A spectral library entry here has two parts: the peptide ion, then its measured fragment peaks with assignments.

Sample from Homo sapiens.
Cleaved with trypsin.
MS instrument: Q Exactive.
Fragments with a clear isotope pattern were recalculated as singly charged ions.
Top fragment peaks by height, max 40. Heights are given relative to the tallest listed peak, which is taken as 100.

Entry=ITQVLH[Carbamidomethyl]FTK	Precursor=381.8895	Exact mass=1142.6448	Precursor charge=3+
84.045: 8 imm Q-NH3
84.081: 24 imm K-NH3
86.097: 100 imm L/I
101.071: 5 imm Q
110.071: 5 imm H
119.082: 12
120.081: 21 imm F
129.102: 21 y1-H2O+
130.065: 3
130.086: 14 y1-NH3+
136.076: 2
142.123: 4
147.112: 18 y1+
167.092: 9
187.144: 5 a2+
195.076: 5
199.180: 3
204.135: 3
215.139: 2 b2+
230.113: 11 int(TQ)
233.165: 3
260.196: 7
261.159: 5
280.166: 9
306.119: 2
308.170: 3 int(LH[Carbamidomethyl])
342.156: 4 int(H[Carbamidomethyl]F)
395.229: 4 y3+
407.240: 4 int(VLH[Carbamidomethyl])
456.258: 5 y7-H2O++
489.186: 2
506.210: 4
507.195: 2
520.348: 2
589.307: 5 y4+
606.265: 2
702.391: 5 y5+
801.459: 5 y6+
912.493: 9 y7-NH3+
1030.558: 3 y8+
Certainty: 0.90

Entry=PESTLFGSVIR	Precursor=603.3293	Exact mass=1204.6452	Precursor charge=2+
84.045: 9 imm E-H2O
84.081: 14
86.097: 45 imm L/I
102.055: 8 imm E
110.071: 11
116.071: 4
120.081: 18 imm F
129.102: 17
136.076: 8
143.118: 70
147.113: 10
159.092: 8
159.838: 4
175.118: 30 y1+
185.165: 9
197.165: 4
199.107: 89 a2+
227.102: 68 b2+
242.186: 40
244.128: 3 int(GSV)
271.176: 3 y2-NH3+
296.124: 9 b3-H2O+
314.100: 3
314.133: 23 b3+
379.160: 4
397.172: 14 b4-H2O+
415.181: 4 b4+
474.303: 4 y4+
500.273: 4
531.327: 36 y5+
595.308: 4
678.394: 66 y6+
694.376: 4
791.478: 32 y7+
892.530: 16 y8+
893.516: 4
937.461: 12
979.557: 100 y9+
1036.524: 4
1108.595: 39 y10+
Certainty: 0.99